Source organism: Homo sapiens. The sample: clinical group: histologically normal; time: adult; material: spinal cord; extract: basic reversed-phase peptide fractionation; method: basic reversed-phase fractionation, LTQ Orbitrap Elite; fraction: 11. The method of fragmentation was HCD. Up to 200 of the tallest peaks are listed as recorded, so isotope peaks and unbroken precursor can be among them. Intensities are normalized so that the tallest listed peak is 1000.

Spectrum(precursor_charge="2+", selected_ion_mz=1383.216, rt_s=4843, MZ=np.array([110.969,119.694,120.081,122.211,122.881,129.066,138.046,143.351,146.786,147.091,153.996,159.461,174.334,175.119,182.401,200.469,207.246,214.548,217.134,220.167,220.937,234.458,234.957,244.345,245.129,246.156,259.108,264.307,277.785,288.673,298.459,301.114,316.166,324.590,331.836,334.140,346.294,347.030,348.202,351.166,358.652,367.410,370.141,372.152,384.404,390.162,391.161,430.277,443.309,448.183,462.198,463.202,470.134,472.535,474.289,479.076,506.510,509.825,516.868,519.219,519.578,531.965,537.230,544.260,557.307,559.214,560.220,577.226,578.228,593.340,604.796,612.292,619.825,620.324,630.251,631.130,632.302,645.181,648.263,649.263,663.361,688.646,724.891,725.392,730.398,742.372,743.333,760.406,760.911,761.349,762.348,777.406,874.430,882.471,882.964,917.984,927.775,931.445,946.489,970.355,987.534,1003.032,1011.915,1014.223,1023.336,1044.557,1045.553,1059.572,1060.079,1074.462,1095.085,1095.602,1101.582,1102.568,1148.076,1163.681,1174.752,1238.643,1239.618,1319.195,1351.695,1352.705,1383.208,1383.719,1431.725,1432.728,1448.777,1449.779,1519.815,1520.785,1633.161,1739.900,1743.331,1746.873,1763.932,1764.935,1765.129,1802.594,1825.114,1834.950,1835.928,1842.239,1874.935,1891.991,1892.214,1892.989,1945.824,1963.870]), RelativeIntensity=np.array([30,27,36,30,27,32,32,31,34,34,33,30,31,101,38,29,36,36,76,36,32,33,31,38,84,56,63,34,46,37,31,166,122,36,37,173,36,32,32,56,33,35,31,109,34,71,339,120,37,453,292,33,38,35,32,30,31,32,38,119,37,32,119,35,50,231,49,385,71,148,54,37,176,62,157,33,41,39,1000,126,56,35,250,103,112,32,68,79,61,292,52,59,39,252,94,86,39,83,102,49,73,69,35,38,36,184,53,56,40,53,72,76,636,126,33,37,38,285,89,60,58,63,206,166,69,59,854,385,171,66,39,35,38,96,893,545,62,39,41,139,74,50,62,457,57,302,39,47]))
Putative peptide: (ac)-SFGGADALLGAPFAPLHGGGSLHYALAR
Confidence: 99%
Cleavages seen: 21 of 27
Protein: Neurofilament heavy polypeptide (NEFH, P12036)
Taxon: Homo sapiens
Observed mass: 2764.417 Da
Residues whose order the peaks leave open: S1-G3, P12-F13, P15-L16, S21-L22, A25-L26
Fragment assignments: y1 = 175.119 | y2 = 246.156 | y4 = 430.277 | y5 = 593.340 | y6 = 730.398 | y9 = 987.534 | y10 = 1044.557 | y11 = 1101.582 | y12 = 1238.643 | y14 = 1448.777 | y14 2+ = 724.891 | y15 = 1519.815 | y15 2+ = 760.406 | y17 = 1763.932 | y17 2+ = 882.471 | y18 = 1834.950 | y18 2+ = 917.984 | y19 = 1891.991 | y19 2+ = 946.489 | y20 2+ = 1003.032 | y21 2+ = 1059.572 | b3 = 334.140 | b4 = 391.161 | b5 = 462.198 | b6 = 577.226 | b7 = 648.263 | b8 = 761.349 | b9 = 874.430 | b10 = 931.445 | b20 = 1835.928 | b2-H2O = 259.108 | b6-H2O = 559.214 | b7-H2O = 630.251 | b8-H2O = 743.333 | prec 2+ = 1383.208 | int GA = 129.066 | int PF-CO = 217.134 | int PF = 245.129 | int GGAD = 301.114 | int APF = 316.166 | int PLH = 348.202 | int PFAPLH = 663.361 | imm F = 120.081 | b5 13C = 463.202 | b6-H2O 13C = 560.220 | b6 13C = 578.228 | b7 13C = 649.263 | y14 2+ 13C = 725.392 | y15 2+ 13C = 760.911 | b8 13C = 762.348 | y17 2+ 13C = 882.964 | y10 13C = 1045.553 | y21 2+ 13C = 1060.079 | prec 2+ 13C = 1383.719 | y14 13C = 1449.779 | y17 13C = 1764.935 | y19 13C = 1892.989